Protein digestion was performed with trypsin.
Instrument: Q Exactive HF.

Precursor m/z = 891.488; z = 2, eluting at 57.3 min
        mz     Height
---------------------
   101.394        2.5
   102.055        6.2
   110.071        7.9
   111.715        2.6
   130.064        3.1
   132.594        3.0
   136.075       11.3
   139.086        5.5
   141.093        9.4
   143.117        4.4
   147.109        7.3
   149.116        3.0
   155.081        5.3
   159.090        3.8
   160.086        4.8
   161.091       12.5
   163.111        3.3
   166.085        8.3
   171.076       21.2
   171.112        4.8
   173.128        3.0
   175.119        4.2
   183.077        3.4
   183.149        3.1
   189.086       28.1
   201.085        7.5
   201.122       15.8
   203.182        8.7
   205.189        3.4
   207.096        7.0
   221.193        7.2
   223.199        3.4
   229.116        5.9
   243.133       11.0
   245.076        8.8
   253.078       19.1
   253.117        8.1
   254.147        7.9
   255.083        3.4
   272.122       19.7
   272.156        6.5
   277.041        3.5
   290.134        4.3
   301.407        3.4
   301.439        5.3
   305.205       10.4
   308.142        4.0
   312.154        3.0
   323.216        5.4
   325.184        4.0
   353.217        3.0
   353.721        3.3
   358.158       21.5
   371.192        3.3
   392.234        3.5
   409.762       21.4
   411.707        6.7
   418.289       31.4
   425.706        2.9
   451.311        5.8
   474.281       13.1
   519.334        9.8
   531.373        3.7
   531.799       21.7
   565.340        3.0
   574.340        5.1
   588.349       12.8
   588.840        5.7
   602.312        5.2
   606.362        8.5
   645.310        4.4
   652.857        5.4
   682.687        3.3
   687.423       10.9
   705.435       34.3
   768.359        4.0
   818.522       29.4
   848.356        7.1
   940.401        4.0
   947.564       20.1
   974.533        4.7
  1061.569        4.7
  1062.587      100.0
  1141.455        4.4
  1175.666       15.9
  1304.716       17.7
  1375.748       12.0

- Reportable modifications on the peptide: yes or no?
  Yes, the peptide bears an iTRAQ 8-plex tag on the N-terminus.

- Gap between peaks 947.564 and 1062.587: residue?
  The peaks are 115.023 apart, matching aspartate (D) with residue mass 115.027.

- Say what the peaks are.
  y2 = 207.096, y3 = 308.142, b1 = 418.289, b2 = 519.334, b3 = 606.362, b4 = 705.435, b5 = 818.522, b6 = 947.564, b7 = 1062.587, b8 = 1175.666, b9 = 1304.716, b10 = 1375.748, y1-H2O = 102.055, y2-H2O = 189.086, y3-H2O = 290.134, b3-H2O = 588.349, b4-H2O = 687.423, internal AVT-H2O = 254.147, internal AVT = 272.156, internal LED = 358.158

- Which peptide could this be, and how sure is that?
  [iTRAQ8plex]-LTSVLEDIEAVTST, 0.99

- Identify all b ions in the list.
  b1, b2, b3, b4, b5, b6, b7, b8, b9 and b10.